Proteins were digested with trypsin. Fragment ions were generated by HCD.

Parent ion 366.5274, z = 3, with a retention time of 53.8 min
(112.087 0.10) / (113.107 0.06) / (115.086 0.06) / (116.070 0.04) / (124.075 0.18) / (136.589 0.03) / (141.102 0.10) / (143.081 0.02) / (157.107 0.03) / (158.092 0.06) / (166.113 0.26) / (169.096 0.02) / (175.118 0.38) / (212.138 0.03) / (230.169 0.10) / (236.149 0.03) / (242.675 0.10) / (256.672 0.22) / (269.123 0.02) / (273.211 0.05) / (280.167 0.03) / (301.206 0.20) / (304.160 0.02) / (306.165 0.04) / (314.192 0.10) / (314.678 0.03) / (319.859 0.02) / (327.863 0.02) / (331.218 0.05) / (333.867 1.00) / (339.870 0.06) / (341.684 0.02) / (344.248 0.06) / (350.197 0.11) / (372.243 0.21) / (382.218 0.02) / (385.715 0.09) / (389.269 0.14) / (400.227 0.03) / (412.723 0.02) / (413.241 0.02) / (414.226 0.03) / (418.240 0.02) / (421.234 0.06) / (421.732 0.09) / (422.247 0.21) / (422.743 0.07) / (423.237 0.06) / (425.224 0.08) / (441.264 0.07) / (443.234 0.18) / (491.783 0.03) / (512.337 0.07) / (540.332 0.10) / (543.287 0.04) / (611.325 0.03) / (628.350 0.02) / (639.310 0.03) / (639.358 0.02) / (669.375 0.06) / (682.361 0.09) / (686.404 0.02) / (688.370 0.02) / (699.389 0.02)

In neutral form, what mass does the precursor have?
1096.560 Da. Working: subtract the proton mass 1.00728 from the m/z, then multiply by 3.

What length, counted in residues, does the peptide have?
The peptide is 7 residues long.

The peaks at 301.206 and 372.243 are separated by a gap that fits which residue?
They sit 71.037 apart, and that matches alanine (A) (residue mass 71.037).

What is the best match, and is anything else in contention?
1. [+229.1629]-AAS[+79.9663]VERR, almost certain

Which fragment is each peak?
ion	m/z
y1	175.118
y2	331.218
y2^2	166.113
y4^2	280.167
b1	301.206
b2	372.243
y1-H2O	157.107
y1-NH3	158.092
y2-NH3	314.192
y3-NH3	443.234
y5-H3PO4	628.350
y5-H3PO4^2	314.678
y6-H3PO4	699.389
y6-H3PO4^2	350.197
b3-H3PO4	441.264
b4-H3PO4	540.332
b5-H3PO4	669.375
b6-H3PO4^2	413.241
a1	273.211
a2	344.248
precursor-H3PO4^3	333.867
immonium R-NH3	112.087
cleaved tag	230.169

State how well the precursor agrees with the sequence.
With a calculated m/z of 366.5270, the error comes to +1.0 ppm.